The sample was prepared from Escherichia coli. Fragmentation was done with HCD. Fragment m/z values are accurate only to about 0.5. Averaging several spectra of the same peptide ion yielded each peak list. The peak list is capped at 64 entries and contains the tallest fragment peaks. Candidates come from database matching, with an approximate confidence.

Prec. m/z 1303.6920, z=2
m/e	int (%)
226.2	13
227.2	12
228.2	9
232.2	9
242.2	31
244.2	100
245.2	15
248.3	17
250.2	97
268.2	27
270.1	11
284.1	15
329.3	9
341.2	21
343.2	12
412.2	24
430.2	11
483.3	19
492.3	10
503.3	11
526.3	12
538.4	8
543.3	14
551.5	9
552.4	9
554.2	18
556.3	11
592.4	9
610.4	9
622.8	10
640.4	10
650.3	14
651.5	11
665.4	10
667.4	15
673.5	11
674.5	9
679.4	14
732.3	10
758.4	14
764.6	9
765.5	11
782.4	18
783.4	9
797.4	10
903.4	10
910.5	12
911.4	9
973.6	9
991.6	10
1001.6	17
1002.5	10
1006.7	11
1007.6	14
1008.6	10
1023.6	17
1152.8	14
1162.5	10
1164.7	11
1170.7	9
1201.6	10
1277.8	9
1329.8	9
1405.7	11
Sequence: ATLKPEGQAAL[Label:13C(6)]DQLYSQLSNLDPK 90%
Modifications: a heavy SILAC label on L11 | Source protein: Outer membrane protein A (ompA, P0A910) | Residues: 228-251 | Order taken from the database: A1-E6, G7-D12, S16-L18, S19-D22, P23-K24
Fragment matches: y2-H2O = 226.2, y2 = 244.2, b3-H2O = 268.2, y3-H2O = 341.2, a5 = 483.3, b6 = 640.4, y6 = 673.5, b7-H2O = 679.4, a8 = 797.4, y9 = 1001.6, y9 iso1 = 1002.5, y10 = 1164.7, b12 = 1201.6, y11 = 1277.8, b13 = 1329.8, y12 = 1405.7